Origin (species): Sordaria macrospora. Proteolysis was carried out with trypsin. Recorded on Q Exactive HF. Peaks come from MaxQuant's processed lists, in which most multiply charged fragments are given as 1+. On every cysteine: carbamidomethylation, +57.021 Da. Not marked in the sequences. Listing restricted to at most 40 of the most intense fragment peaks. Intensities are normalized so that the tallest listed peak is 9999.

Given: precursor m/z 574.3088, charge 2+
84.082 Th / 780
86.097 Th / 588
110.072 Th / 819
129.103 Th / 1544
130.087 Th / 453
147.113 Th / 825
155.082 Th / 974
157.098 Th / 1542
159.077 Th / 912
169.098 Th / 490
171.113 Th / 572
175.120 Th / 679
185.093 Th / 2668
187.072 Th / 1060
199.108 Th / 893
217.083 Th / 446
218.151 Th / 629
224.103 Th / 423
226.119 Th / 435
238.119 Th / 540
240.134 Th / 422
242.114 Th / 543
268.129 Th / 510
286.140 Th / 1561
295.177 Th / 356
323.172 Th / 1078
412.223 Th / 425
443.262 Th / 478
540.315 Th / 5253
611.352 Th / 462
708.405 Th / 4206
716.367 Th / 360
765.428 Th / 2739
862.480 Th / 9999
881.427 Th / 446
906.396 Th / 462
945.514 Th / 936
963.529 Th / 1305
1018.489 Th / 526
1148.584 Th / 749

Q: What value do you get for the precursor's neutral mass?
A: M = (m/z − 1.00728) × 2 = 1146.603 Da.

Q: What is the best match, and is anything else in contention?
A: SPTPGPAPPQAK (confidence 99%)

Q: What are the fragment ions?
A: 862.480: y9; 540.315: y5; 708.405: y7; 765.428: y8; 185.093: b2; 286.140: b3; 129.103: y1-H2O; 157.098: a2; 963.529: y10; 323.172: int PPQ; 155.082: int PG; 945.514: y10-H2O; 199.108: int PT; 147.113: y1; 84.082: imm K-NH3; 218.151: y2; 171.113: int PT-CO; 268.129: b3-H2O; 169.098: int PA; 443.262: y4; 611.352: y6; 130.087: y1-NH3; 226.119: int PQ